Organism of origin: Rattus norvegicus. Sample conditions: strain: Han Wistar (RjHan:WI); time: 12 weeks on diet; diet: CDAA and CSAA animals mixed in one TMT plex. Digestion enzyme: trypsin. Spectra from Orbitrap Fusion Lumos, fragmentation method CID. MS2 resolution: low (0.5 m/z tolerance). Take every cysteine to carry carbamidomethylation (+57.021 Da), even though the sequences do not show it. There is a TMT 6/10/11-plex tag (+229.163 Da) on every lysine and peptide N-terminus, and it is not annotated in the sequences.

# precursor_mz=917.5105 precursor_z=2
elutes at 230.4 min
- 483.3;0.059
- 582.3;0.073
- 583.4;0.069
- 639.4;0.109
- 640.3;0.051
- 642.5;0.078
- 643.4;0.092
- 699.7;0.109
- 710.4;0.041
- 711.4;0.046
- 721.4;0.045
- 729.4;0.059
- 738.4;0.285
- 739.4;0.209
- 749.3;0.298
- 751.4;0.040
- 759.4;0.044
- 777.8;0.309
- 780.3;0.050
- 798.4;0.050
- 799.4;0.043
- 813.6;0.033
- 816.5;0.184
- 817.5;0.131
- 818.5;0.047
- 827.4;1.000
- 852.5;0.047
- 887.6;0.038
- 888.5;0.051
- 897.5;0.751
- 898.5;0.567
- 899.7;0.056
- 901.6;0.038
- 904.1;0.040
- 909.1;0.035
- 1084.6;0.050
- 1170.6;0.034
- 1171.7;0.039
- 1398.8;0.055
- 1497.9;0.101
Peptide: ELGLSSVPASGGLVGVY - probable, 90%
Mass error: -1.2 ppm; Explained intensity: 24%; Organism: Rattus norvegicus; Measured neutral mass: 1833.006 Da; Termini: one end was not made by the enzyme
Peak identities: b4 642.5 | b5-H2O 711.4 | b5 729.4 | y8 751.4 | b6-H2O 798.4 | b6 816.5 | a7 887.6 | b7-H2O 897.5 | y10-H2O 901.6 | b10 1170.6